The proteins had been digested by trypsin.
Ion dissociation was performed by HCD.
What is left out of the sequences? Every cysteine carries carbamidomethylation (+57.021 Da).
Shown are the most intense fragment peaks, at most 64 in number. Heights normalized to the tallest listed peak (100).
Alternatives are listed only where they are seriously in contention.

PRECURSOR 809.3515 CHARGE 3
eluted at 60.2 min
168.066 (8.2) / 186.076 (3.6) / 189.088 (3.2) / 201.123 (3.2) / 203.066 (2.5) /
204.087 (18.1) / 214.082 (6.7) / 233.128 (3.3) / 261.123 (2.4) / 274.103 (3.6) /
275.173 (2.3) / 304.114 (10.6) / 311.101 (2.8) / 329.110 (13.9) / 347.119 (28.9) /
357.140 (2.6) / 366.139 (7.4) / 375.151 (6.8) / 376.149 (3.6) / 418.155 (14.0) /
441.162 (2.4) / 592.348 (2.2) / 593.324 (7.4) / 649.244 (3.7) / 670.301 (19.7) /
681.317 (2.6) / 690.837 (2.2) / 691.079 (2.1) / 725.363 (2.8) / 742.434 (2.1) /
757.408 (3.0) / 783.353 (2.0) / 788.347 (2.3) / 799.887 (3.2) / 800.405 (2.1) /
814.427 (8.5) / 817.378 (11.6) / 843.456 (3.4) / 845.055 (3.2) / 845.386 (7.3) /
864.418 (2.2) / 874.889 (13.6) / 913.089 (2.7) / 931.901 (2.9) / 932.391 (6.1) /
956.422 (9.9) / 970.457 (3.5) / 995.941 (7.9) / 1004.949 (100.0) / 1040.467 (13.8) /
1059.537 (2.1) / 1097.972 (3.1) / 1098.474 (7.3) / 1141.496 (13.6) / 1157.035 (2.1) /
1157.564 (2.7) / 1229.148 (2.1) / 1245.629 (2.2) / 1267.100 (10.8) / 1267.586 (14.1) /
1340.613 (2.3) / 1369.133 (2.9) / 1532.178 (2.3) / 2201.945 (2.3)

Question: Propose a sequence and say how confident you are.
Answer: [+43.0058]-TSDAPYDSADDWSEHISSSGKK
Chance of being right: 99%
Also possible: n/a

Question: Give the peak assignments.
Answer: 201.123 is int. IS; 203.066 is int. SD; 214.082 is b2-H2O; 233.128 is int. PY-CO; 261.123 is int. PY; 274.103 is int. SDA; 329.110 is b3-H2O; 347.119 is b3; 376.149 is int. PYD; 418.155 is b4; 593.324 is y6; 649.244 is int. PYDSAD; 817.378 is y15(2+); 874.889 is y16(2+); 956.422 is y17(2+); 995.941 is y18-H2O(2+); 1004.949 is y18(2+); 1040.467 is y19(2+); 1059.537 is y10; 1097.972 is y20(2+); 1098.474 is y20(2+) M+1; 1141.496 is y21(2+); 1245.629 is y11

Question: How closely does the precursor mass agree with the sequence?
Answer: Theory gives m/z 809.3508; the error is then +0.9 ppm.

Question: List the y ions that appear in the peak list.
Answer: y6, y10, y11, y15, y16, y17, y18, y19, y20 and y21.